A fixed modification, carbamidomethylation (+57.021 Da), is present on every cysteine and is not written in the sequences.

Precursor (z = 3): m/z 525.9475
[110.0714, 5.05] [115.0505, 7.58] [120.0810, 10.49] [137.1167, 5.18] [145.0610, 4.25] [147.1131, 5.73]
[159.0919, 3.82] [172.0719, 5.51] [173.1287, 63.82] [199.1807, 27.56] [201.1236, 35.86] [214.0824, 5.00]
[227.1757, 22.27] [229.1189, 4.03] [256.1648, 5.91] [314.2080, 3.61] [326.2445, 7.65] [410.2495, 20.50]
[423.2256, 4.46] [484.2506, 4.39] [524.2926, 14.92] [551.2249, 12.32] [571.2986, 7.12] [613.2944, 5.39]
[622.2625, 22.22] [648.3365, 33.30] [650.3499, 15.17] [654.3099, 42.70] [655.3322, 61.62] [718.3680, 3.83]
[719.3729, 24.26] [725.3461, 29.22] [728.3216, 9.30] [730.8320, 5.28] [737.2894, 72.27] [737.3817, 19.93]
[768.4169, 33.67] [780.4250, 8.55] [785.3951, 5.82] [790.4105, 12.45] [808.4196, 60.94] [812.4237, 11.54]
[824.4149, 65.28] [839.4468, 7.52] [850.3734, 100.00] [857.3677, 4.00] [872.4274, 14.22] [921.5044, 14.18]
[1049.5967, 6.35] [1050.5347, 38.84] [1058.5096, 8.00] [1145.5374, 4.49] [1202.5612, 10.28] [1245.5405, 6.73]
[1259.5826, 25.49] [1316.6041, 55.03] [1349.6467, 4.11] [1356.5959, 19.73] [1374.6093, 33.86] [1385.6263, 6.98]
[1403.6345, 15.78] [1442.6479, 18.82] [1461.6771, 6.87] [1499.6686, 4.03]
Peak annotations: 410.2495: y(4); 524.2926: y(5) +N; 655.3322: y(6) +M; 768.4169: y(7) +I; 839.4468: y(8) +A; 650.3499: b(6); 737.3817: b(7) +S; 808.4196: b(8) +A; 921.5044: b(9) +I; 137.1167: y(1)-H2O; 719.3729: b(7)-H2O; 790.4105: b(8)-H2O; 780.4250: a(8)
Top hit: R[+10.0083]PISADSAIMNPASK[+8.0142] [0.90]
Modified residues: a heavy SILAC label on R1 and a heavy SILAC label on K15
Molecular formula: C53[13C]12H112N14[15N]6O22S
Calculated mass: 1574.8205 Da
Share of listed intensity explained: 24%
Bonds covered: 6 of 14
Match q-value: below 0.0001
Protein match: Clathrin heavy chain 1 (CLTC, Q00610)
Taxon: Homo sapiens
Measured neutral mass: 1574.821 Da
Order not fixed by the main ion series: R1-D6, P12-K15

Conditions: The sample was taken from Homo sapiens. Jurkat-PD-1-OST cells mixed with SILAC heavy (Lys8/Arg10) Raji cells plus SEE, lysed in n-dodecyl-β-maltoside, Strep-Tactin affinity purification, trypsin digestion; Orbitrap Fusion Lumos HCD data-dependent acquisition. The sample: strain: Jurkat T cells with heavy-labelled Raji B cells; material: PD-1-OST affinity-purified complexes from cell lysate; extract: Strep-Tactin affinity purification. Proteolysis was carried out with trypsin. For these measurements the instrument was Orbitrap Fusion Lumos. Where isotope peaks gave a fragment's charge, it was converted to its singly charged m/z.